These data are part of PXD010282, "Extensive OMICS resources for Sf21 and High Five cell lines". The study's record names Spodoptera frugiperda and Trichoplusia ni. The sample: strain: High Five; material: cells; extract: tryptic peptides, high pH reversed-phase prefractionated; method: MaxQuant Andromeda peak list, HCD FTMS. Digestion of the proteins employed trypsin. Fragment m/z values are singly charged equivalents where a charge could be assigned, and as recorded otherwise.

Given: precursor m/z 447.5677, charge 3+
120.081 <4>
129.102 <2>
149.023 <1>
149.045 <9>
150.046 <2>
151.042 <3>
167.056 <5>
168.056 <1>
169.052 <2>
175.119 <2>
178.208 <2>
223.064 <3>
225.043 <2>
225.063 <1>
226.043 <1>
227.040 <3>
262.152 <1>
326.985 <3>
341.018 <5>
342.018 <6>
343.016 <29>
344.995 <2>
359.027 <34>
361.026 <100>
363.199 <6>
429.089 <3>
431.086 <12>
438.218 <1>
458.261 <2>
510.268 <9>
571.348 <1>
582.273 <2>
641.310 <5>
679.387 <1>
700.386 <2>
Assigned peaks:
175.119  y1
262.152  y2
363.199  y3
510.268  y4
641.310  y5
458.261  b4
571.348  b5
700.386  b6
120.081  F immonium
Candidate sequences:
- LKTDIEMFTSR - 0.90
Modifications: none
Formula: C58H97N15O19S
Theoretical neutral mass: 1339.6806 Da
Mass error: +0.5 ppm
Explained intensity: 12%
Backbone bonds with an ion: 7 of 10
Organism: Spodoptera frugiperda
Stretches of unproven order: L1-D4